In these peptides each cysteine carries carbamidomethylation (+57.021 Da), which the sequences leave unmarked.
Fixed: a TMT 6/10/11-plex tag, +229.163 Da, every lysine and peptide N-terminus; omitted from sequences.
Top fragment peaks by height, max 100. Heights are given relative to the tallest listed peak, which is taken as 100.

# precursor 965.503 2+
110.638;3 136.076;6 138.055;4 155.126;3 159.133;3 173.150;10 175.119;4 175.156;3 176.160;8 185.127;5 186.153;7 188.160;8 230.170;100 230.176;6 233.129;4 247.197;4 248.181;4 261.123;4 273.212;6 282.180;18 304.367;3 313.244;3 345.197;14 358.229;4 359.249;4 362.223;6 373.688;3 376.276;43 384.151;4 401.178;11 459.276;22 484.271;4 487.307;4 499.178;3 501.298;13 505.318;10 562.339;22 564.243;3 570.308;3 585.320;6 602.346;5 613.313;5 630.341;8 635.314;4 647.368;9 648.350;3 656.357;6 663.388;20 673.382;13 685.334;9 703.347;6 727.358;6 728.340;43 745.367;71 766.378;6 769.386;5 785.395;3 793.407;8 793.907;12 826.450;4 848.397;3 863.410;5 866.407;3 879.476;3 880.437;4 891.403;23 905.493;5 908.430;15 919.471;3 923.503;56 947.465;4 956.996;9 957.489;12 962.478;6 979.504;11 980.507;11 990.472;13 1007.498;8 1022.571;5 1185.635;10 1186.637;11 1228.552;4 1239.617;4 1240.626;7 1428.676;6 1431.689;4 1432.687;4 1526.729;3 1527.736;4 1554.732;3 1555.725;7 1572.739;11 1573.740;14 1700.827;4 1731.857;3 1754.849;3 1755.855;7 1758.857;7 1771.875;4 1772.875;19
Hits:
1) DREDYVPYTGEK - confident
Calculated mass: 1928.9886 Da
Explained intensity: 64%
Cleavages seen: 11 of 11
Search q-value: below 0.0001
From protein: Tropomodulin-3 (TMOD3, Q9NYL9)
Residues the ladder does not order: none
Assignments: Imm-Y 136.08 | whole tag 230.17 | int. PY-CO 233.13 | int. PY 261.12 | b1 345.20 | y1-NH3 359.25 | y1 376.28 | int. RED 401.18 | b2-NH3 484.27 | y2-H2O 487.31 | b2 501.30 | y2 505.32 | y3 562.34 | int. REDY 564.24 | a3 602.35 | b3-NH3 613.31 | b3 630.34 | y4 663.39 | b4-H2O 727.36 | b4-NH3 728.34 | b4 745.37 | y11++ 793.41 | y11++ iso1 793.91 | y5 826.45 | a5 880.44 | b5-NH3 891.40 | y6-H2O 905.49 | b5 908.43 | y6 923.50 | p-NH3++ 957.00 | p-NH3++ iso1 957.49 | a6 979.50 | a6 iso1 980.51 | b6-NH3 990.47 | b6 1007.50 | y7 1022.57 | y8 1185.64 | y8 iso1 1186.64 | a11 1526.73 | a11 iso1 1527.74 | b11 1554.73

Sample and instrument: Source organism: Homo sapiens. Digestion enzyme: trypsin. Mass spectrometer: Q Exactive HF. Fragmentation method: HCD.